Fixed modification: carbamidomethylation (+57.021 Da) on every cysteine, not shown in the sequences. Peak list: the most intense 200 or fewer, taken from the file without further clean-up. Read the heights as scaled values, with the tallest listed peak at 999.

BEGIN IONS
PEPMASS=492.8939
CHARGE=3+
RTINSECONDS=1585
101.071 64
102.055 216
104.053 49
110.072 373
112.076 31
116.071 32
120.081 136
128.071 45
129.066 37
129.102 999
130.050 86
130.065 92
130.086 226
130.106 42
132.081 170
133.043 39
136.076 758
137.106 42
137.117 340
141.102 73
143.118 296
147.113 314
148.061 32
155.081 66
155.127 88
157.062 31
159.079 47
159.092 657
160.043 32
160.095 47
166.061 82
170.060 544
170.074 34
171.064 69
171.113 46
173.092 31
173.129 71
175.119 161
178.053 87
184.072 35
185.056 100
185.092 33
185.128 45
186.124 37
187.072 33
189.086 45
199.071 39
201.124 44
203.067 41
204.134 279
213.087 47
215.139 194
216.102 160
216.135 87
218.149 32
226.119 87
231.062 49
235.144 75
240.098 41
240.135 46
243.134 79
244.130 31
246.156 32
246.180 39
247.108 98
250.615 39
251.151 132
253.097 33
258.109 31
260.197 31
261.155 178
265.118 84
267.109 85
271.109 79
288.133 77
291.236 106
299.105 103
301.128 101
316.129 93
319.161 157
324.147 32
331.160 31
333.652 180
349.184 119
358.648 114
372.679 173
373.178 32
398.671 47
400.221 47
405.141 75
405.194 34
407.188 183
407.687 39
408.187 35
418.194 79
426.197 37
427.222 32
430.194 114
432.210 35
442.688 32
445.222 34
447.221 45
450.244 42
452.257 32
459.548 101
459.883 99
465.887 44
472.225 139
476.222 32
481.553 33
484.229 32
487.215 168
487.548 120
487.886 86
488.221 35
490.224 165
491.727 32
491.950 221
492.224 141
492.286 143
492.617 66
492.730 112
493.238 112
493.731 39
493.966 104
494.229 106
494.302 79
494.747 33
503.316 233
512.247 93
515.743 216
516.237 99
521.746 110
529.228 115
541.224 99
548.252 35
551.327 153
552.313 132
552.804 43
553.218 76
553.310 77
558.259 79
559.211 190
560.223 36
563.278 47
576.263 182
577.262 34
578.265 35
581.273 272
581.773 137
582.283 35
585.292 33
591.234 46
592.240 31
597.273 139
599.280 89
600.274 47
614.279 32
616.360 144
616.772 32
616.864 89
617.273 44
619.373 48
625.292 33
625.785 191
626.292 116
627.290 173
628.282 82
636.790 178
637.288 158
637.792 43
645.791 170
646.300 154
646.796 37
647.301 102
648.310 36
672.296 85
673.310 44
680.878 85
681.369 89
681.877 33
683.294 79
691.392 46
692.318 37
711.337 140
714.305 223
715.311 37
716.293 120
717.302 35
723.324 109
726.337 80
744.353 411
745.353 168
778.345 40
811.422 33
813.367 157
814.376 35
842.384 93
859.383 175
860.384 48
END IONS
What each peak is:
mz,ion
101.071,Q immonium
102.055,E immonium
129.102,y1-H2O+
130.086,y1-NH3+
147.113,y1+
159.092,W immonium
160.095,W immonium M+1
186.124,y2-H2O+
204.134,y2+
288.133,a2+
316.129,b2+
319.161,y3+
331.160,int(SKD)
358.648,b6-NH3++
372.679,y7++
373.178,y7++ M+1
418.194,int(SSKD)
426.197,int(PAEQ)
430.194,y8++
432.210,int(ESSK)
447.221,y4+
487.215,precursor-NH3+++
487.548,precursor-NH3+++ M+1
487.886,precursor-NH3+++ M+2
488.221,precursor-NH3+++ M+3
541.224,int(PAEQN(deam))
576.263,y5+
577.262,y5+ M+1
581.273,y11++
581.773,y11++ M+1
600.274,b5-H2O+
636.790,y12-H2O++
637.288,y12-H2O++ M+1
637.792,y12-H2O++ M+2
645.791,y12++
716.293,b6-NH3+
717.302,b6-NH3+ M+1
726.337,y7-H2O+
744.353,y7+
745.353,y7+ M+1
859.383,y8+
860.384,y8+ M+1
Candidate: WESSKDPAEQN(deam)GK
Estimated probability: 98%
Elemental formula: C62H93N17O25
Error: +4.7 ppm
From protein: Eukaryotic translation initiation factor 4 gamma 3 (EIF4G3, O43432)
Protein's organism: Homo sapiens
Measured neutral mass: 1475.660 Da
Stretches of unproven order: S3-K5, P7-A8

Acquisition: The sample was sourced from Homo sapiens. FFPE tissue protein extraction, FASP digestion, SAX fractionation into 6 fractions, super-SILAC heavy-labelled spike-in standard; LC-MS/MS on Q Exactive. Recorded for this sample: material: prostate tissue, FFPE radical prostatectomy; extract: whole cell protein extract, FASP digest; method: super-SILAC spike-in, SAX fractionation, Q Exactive. Digestion enzyme: trypsin. These are HCD spectra.